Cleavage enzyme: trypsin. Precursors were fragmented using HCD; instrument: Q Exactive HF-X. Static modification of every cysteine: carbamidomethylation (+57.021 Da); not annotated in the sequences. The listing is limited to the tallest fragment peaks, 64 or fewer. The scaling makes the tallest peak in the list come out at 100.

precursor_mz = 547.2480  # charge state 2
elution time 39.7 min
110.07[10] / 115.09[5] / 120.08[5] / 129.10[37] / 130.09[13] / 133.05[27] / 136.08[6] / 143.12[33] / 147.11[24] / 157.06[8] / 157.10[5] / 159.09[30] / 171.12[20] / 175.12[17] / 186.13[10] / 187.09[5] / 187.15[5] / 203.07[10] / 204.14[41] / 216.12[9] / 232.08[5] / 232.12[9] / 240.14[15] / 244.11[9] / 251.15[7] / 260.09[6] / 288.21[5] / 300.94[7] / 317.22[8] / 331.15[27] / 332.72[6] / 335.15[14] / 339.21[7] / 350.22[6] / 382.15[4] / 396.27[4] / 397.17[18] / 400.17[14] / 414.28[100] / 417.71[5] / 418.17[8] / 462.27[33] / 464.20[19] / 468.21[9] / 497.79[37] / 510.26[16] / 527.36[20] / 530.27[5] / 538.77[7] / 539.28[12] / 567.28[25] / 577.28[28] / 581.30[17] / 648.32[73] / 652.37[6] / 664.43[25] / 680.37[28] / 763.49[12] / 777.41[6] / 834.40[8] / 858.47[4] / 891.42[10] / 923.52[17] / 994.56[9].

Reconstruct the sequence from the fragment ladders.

At charge 2+, a precursor m/z of 547.2480 gives a neutral mass of 1092.481 Da.

y ladder as read from the C-terminus, with water plus a proton (19.018) as the base:
y1 175.12: +156.10 = R
y2 335.15: +160.03 = C(+57.02)
y3 464.20: +129.05 = E
y4 577.28: +113.08 = L/I
y5 648.32: +71.04 = A
y6 834.40: +186.08 = W
y7 891.42: +57.02 = G
Remainder from the last y ion to MH+: 202.07 = a gap that fits A + M, or D + S (order open)

b series read N-terminus first; origin at a proton (1.007):
b2 203.07: +202.06 = a gap that fits A + M, or D + S (order open)
b3 260.09: +57.02 = G

That gives [202.06 Da]GWALECR; these steps do not settle the rest. L stands for leucine or isoleucine, which have the same mass.

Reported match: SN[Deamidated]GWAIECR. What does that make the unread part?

SN[Deamidated] accounts for the 202.06 gap (calc. 202.059).
Whole peptide: calculated 1092.466 Da, measured 1092.481.

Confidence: very strong, 98%
Assigned peaks: 133.05: Imm-C(cam) | 159.09: Imm-W | 175.12: y1 | 203.07: b2 | 260.09: b3 | 335.15: y2 | 417.71: y6++ | 464.20: y3 | 577.28: y4 | 648.32: y5 | 834.40: y6 | 891.42: y7